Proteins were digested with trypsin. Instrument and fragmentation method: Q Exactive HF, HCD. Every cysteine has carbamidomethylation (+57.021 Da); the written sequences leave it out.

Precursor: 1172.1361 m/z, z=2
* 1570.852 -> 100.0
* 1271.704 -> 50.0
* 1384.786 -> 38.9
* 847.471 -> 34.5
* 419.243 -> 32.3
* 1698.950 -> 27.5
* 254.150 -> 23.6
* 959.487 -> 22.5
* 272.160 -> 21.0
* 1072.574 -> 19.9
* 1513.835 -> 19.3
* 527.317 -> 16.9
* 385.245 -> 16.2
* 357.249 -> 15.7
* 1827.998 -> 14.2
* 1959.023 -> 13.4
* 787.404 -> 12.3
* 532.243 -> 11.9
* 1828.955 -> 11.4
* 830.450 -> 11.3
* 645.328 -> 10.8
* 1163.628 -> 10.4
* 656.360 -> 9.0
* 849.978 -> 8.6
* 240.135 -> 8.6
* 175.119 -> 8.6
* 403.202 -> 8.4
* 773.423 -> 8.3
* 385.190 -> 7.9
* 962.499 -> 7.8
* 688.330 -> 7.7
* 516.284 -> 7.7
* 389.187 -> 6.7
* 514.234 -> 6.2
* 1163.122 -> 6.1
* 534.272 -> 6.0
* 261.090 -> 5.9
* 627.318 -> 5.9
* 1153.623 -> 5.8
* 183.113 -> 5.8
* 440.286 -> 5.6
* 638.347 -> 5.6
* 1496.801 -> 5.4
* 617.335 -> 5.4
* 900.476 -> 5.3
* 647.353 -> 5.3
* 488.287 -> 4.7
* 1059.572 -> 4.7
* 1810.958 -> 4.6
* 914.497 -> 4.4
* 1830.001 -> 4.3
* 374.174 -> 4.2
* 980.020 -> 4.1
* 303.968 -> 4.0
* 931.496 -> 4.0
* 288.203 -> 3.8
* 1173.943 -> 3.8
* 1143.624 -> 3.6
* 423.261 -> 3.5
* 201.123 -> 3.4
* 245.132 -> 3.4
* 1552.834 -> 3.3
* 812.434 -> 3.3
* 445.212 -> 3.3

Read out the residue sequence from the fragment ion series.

The 2+ precursor ion, m/z 1172.1361, has neutral mass 2342.258 Da.

y series, C-terminal end first, starting from the mass of water plus a proton (19.018):
y1 175.119: +156.101 = R
y2 288.203: +113.084 = L/I
y3 419.243: +131.040 = M
y4 534.272: +115.029 = D
y5 647.353: +113.081 = L/I
y7 847.471: +200.118 = a mass that would fit L/I + S, or T + V
y8 962.499: +115.028 = D
y? 1271.704: +309.205 = a gap, not read here
y? 1384.786: +113.082 = L/I
y? 1513.835: +129.049 = E
y? 1570.852: +57.017 = G
y? 1698.950: +128.098 = K
y? 1827.998: +129.048 = E
y? 1959.023: +131.025 = M
Mass difference, last y ion to MH+: 384.24 = a gap, not read here

b ladder as read from the N-terminus, with a proton (1.007) as the base:
b2 201.123: +200.116 = a mass that would fit L/I + S, or T + V
b3 272.160: +71.037 = A
b4 385.245: +113.085 = L/I
b5 516.284: +131.039 = M
b6 645.328: +129.044 = E
b7 773.423: +128.095 = K
b8 830.450: +57.027 = G
b9 959.487: +129.037 = E
b10 1072.574: +113.087 = L/I
b? 1496.801: +424.227 = a gap, not read here

Partial sequence: <gap 200.116>ALMEKGEL<gap 309.205>D<gap 200.118>LDMLR. L = Leu or Ile.

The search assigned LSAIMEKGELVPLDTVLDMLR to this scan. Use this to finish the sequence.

LS weighs 200.116, for the gap of 200.116.
VPL weighs 309.205, for the gap of 309.205.
TV weighs 200.116, for the gap of 200.118.
Total: 2342.259 Da calculated, 2342.258 Da from the precursor.

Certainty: high, 99%
Labelled peaks: 175.119 = y1, 183.113 = b2-H2O, 201.123 = b2, 245.132 = int(IM), 254.150 = b3-H2O, 261.090 = int(ME), 272.160 = b3, 288.203 = y2, 357.249 = a4, 374.174 = int(IME), 385.245 = b4, 389.187 = int(MEK), 403.202 = int(SAIM), 419.243 = y3, 445.212 = int(AIME), 488.287 = a5, 516.284 = b5, 534.272 = y4, 617.335 = a6, 627.318 = b6-H2O, 645.328 = b6, 647.353 = y5, 773.423 = b7, 812.434 = b8-H2O, 830.450 = b8, 847.471 = y7, 849.978 = y15(2+), 914.497 = y16(2+), 931.496 = a9, 959.487 = b9, 962.499 = y8, 980.020 = y17(2+), 1072.574 = b10, 1153.623 = b11-H2O, 1163.122 = p-H2O(2+), 1163.628 = p-NH3(2+), 1271.704 = y11, 1384.786 = y12, 1496.801 = b14, 1513.835 = y13, 1552.834 = y14-H2O, 1570.852 = y14, 1698.950 = y15, 1810.958 = y16-NH3, 1827.998 = y16, 1959.023 = y17